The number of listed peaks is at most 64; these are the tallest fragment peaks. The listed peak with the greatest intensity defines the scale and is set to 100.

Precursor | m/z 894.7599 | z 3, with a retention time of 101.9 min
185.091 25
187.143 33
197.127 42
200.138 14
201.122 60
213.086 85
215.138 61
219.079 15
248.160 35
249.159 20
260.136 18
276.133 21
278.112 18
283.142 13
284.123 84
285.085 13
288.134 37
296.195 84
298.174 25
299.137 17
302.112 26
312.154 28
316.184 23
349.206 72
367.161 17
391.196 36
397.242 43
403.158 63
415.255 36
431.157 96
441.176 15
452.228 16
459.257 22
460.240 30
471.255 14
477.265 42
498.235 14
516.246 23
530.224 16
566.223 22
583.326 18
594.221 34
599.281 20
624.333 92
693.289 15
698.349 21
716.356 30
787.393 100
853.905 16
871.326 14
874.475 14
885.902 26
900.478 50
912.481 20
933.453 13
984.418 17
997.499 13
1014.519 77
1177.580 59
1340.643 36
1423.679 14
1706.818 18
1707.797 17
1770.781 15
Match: VTITWDPVPDAM[Oxidation]YYNLYFQTTK
P(correct): 99%
Close rivals: none close
Mods: oxidation on M12
Calculated monoisotopic mass: 2681.2723 Da
Error: -5.4 ppm
Matched intensity: 86%
Bonds covered: 13 of 21
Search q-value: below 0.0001
Source protein: Putative NHL repeat protein (NITMOv2_1342, A0A0K2G9Z7)
Position in protein: 55-76
Measured neutral mass: 2681.258 Da
Order not shown by the fragments: V1-T2, I3-T4, W5-D6, P7-V8, P9-M12, T21-K22
Fragment assignments: 248.160 = y2, 349.206 = y3, 477.265 = y4, 624.333 = y5, 787.393 = y6, 900.478 = y7, 1014.519 = y8, 1177.580 = y9, 1340.643 = y10, 1770.781 = y14, 885.902 = y14++, 201.122 = b2, 415.255 = b4, 716.356 = b6, 912.481 = b8, 459.257 = y4-H2O, 460.240 = y4-NH3, 997.499 = y8-NH3, 1423.679 = y11-CH4SO, 853.905 = y14-CH4SO++, 296.195 = b3-H2O, 397.242 = b4-H2O, 583.326 = b5-H2O, 698.349 = b6-H2O, 185.091 = int. DP-CO, 187.143 = int. TI-CO, 197.127 = int. PV, 213.086 = int. DP, 215.138 = int. TI, 219.079 = int. AM[Oxidation], 260.136 = int. TW-CO, 276.133 = int. FQ, 278.112 = int. YN, 284.123 = int. PDA, 288.134 = int. TW, 298.174 = int. TIT-H2O, 302.112 = int. WD, 312.154 = int. DPV, 316.184 = int. TIT, 391.196 = int. YNL, 403.158 = int. TWD, 431.157 = int. PDAM[Oxidation], 441.176 = int. YYN, 498.235 = int. WDPV, 516.246 = int. ITWD, 594.221 = int. PDAM[Oxidation]Y

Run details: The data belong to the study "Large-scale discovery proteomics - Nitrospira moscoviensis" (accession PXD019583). The material is from Nitrospira moscoviensis. Conditions of this sample: run type: fraction series; strain: M-1; genome: NZ_CP011801.1; material: cells; medium: NOB mineral salts medium with nitrite; setting: membrane bioreactor, steady state; extract: soluble protein fraction, high pH reversed-phase fractionated; fraction: high pH fraction 6. The proteins underwent trypsin digestion. Spectrometer: Q Exactive.